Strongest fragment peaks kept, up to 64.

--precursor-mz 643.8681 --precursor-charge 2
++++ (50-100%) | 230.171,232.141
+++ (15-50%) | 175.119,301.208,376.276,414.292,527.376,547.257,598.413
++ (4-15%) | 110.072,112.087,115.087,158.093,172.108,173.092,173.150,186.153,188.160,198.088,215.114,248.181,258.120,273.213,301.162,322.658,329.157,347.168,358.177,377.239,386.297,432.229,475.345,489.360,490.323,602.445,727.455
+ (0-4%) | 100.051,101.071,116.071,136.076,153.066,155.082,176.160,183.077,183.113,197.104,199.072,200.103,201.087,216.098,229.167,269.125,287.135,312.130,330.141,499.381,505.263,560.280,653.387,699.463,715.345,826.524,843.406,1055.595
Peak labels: {"y1": 175.119, "y2": 232.141, "y3": 347.168, "y5": 560.280, "b1": 301.208, "b2": 414.292, "b3": 527.376, "b4": 598.413, "b5": 727.455, "b6": 826.524, "b8": 1055.595, "y1-NH3": 158.093, "y2-NH3": 215.114, "y3-H2O": 329.157, "y3-NH3": 330.141, "a1": 273.213, "a2": 386.297, "a3": 499.381, "a5": 699.463, "internal AE-CO": 173.092, "internal AE-H2O": 183.077, "internal AE": 201.087, "immonium R-NH3": 112.087, "whole tag": 230.171}
Candidate sequences:
  [TMT6plex]-ALLAEVNN[Deamidated]GR [99%]
PTMs: a TMT 6/10/11-plex tag on the N-terminus and deamidation on N8 | Precursor mass error: +1.8 ppm | Bond coverage: 9 of 9 | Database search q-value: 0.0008 | Measured neutral mass: 1285.722 Da | Residues whose order the peaks leave open: none

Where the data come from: The biological source of the sample is Emiliania huxleyi. Enzyme used for proteolysis: trypsin. Mass spectrometer Q Exactive HF, fragmentation HCD.